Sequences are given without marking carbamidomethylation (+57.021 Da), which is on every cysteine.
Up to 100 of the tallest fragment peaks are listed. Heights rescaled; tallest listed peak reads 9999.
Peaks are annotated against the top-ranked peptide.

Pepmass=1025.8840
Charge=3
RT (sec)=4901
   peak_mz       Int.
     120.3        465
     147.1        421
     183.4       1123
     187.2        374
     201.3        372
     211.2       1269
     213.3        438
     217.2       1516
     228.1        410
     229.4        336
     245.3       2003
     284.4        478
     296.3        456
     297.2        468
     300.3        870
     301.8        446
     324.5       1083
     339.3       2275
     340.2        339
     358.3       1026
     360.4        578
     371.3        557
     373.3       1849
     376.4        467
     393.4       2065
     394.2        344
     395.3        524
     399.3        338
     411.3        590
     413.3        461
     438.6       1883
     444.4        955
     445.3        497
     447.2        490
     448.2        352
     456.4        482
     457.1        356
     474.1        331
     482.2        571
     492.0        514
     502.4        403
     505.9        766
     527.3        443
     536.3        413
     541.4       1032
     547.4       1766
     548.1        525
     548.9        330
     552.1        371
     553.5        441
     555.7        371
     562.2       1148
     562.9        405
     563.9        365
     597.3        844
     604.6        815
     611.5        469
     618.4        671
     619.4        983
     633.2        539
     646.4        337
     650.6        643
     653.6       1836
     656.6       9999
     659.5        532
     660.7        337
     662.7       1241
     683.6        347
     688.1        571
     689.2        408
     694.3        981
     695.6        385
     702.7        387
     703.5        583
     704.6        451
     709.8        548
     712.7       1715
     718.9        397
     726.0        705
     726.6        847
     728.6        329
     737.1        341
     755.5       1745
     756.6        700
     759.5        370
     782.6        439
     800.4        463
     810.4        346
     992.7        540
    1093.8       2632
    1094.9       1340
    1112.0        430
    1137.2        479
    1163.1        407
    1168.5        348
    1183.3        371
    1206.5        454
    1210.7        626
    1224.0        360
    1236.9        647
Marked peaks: 120.3 (imm(F)), 147.1 (y1), 371.3 (b4), 373.3 (y3), 444.4 (y4), 541.4 (b6 or y5-H2O), 547.4 (y10^2), 656.6 (y6 or b7), 662.7 (b14^2), 755.5 (y7 or b16^2), 782.6 (b9-H2O), 800.4 (b9), 992.7 (b11-H2O), 1093.8 (y10), 1094.9 (y10+i), 1236.9 (b13)
Best candidate: KGGQAVDSGIPLLSVSDPFIPLQVPDAPEK with an M+1 precursor (prob. 85%); or none of these (prob. 15%)
Calculated mass: 3073.6336 Da | Protein: AP2-associated protein kinase 1 (Aak1, Q3UHJ0) | Organism: Mus musculus | Measured neutral mass: 3074.630 Da (M+1 peak)

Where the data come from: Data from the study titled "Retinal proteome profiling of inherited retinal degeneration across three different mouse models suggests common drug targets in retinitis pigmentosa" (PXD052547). The sample under study is from Mus musculus. Sample details: material: retina; genotype: RhoP23H/WT heterozygous; health: retinitis pigmentosa model (autosomal dominant). The proteins underwent trypsin digestion. Which instrument and fragmentation? Orbitrap Fusion Lumos and HCD. Low-resolution MS/MS; allow 0.5 m/z on fragment masses.